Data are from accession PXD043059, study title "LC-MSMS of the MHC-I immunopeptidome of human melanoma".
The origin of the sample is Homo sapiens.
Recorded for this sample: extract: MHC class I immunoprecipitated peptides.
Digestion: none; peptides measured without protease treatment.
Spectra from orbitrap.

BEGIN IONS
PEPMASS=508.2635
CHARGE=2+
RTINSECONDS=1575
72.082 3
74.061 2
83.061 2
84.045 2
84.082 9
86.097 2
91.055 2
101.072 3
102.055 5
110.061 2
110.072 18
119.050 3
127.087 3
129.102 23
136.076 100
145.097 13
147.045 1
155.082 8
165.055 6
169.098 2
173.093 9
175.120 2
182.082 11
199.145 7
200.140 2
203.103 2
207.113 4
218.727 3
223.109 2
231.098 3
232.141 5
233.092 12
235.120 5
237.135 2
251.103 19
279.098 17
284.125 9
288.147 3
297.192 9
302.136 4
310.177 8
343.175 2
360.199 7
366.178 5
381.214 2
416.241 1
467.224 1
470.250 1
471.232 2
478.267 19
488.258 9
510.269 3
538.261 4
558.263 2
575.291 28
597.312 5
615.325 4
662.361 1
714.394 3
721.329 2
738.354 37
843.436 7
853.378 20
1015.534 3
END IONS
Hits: {"ATEVHPAKY": 0.99}
Elemental formula: C46H70N12O14 | Monoisotopic mass: 1014.5134 Da | Mass error: -1.0 ppm | Explained intensity: 53% | Bond coverage: 7 of 8 | Neutral mass: 1014.512 Da | Stretches of unproven order: A1-T2
Fragment annotation: Imm-V = 72.082 | Imm-T = 74.061 | Imm-E-H2O = 84.045 | Imm-K-NH3 = 84.082 | Imm-E = 102.055 | Imm-H = 110.072 | Imm-Y = 136.076 | a2 = 145.097 | b2-H2O = 155.082 | int(PA) = 169.098 | b2 = 173.093 | y1 = 182.082 | int(AK) = 200.140 | int(TE-CO) = 203.103 | int(TE) = 231.098 | int(HP) = 235.120 | int(VH) = 237.135 | b3-H2O = 284.125 | int(PAK) = 297.192 | b3 = 302.136 | y2 = 310.177 | int(EVH) = 366.178 | y3 = 381.214 | int(TEVH) = 467.224 | y4 = 478.267 | a5 = 510.269 | b5 = 538.261 | y5 = 615.325 | y6 = 714.394 | y7 = 843.436